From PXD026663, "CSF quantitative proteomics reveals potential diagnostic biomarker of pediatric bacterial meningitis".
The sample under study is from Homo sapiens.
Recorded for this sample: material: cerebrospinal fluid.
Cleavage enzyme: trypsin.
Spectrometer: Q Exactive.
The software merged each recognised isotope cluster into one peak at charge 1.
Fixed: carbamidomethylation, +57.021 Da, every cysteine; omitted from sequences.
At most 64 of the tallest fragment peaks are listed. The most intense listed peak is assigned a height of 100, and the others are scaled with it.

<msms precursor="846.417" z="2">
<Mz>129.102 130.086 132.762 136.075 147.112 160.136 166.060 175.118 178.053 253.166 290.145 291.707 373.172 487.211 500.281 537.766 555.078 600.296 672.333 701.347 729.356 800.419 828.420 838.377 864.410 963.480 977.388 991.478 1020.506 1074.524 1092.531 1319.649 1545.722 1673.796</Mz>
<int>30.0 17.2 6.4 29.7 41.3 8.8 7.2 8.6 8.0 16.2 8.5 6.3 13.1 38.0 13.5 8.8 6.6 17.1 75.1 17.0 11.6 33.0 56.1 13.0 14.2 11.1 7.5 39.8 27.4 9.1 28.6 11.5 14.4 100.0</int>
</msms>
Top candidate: LRTEGDGVYTLNN(-nh3)EK
P(correct): 0.70
Labelled peaks: y(1)-H2O at 129.102, y(1)-NH3 at 130.086, imm(Y) at 136.075, y(1) at 147.112, b(2)-NH3 at 253.166, y(3) at 373.172, y(4) at 487.211, b(4) at 500.281, b(10)-H2O 2+ at 537.766, y(5) at 600.296, b(6) at 672.333, y(6) at 701.347, b(7) at 729.356, b(8) at 828.420, y(7) at 864.410, y(8) at 963.480, b(9) at 991.478, y(9) at 1020.506, b(10)-H2O at 1074.524, b(10) at 1092.531, b(12) at 1319.649, b(14) at 1545.722